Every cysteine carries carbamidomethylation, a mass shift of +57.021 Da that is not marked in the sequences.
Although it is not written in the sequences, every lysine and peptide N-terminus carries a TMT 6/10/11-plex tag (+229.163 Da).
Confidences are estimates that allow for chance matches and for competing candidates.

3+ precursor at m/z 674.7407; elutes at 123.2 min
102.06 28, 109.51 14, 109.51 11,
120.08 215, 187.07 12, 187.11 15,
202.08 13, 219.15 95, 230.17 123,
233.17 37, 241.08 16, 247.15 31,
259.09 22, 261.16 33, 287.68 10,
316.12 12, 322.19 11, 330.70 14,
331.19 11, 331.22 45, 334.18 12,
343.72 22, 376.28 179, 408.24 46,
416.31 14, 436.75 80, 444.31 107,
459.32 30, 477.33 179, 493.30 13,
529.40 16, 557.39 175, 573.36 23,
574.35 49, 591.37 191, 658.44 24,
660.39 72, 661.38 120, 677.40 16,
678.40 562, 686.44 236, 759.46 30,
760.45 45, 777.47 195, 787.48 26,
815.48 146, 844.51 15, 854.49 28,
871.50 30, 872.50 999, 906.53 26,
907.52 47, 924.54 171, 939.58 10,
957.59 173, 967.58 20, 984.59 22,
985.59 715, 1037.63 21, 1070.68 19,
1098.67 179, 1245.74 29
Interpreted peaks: 102.06 imm E, 120.08 imm F, 187.07 internal EG, 187.11 internal VS, 202.08 internal SN, 219.15 internal FV-CO, 230.17 tag ion, 233.17 internal IF-CO, 241.08 internal EE-H2O, 247.15 internal FV, 259.09 internal EE, 261.16 internal IF, 287.68 y3-NH3++, 316.12 internal EEG, 330.70 y4-H2O++, 331.19 y4-NH3++, 331.22 b1, 334.18 internal FVS, 376.28 y1, 416.31 a2, 444.31 b2, 459.32 y2-H2O, 477.33 y2, 529.40 a3, 557.39 b3, 573.36 y3-H2O, 574.35 y3-NH3, 591.37 y3, 658.44 a4, 660.39 y4-H2O, 661.38 y4-NH3, 678.40 y4, 686.44 b4, 759.46 y5-H2O, 760.45 y5-NH3, 777.47 y5, 787.48 a5, 815.48 b5, 844.51 a6, 854.49 b6-H2O, 872.50 b6, 906.53 y6-H2O, 907.52 y6-NH3, 924.54 y6, 957.59 a7, 967.58 b7-H2O, 985.59 b7, 1037.63 y7, 1070.68 a8, 1098.67 b8, 1245.74 b9
Suggested sequence: TLLEEGLIFVSNTK (99%)
Modified residues: only the fixed ones | Formula: C87[13C]8H158N18[15N]2O27 | Monoisotopic mass: 2021.1814 Da | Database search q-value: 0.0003 | Protein match: Putative cell wall binding repeat 2-containing protein (Dhaf_4483, B8FWI6) | Protein positions: 543-556 | Neutral mass: 2021.200 Da | Order taken from the database: none

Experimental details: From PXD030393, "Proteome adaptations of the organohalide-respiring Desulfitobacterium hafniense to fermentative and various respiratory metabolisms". The sample under study is from Desulfitobacterium hafniense DCB-2. Experimental condition: strain: DCB-2; material: cells; extract: OFF-Gel peptide fraction; fraction: 02. Digested with trypsin. Instrument: Orbitrap Fusion Lumos (fragmentation by HCD).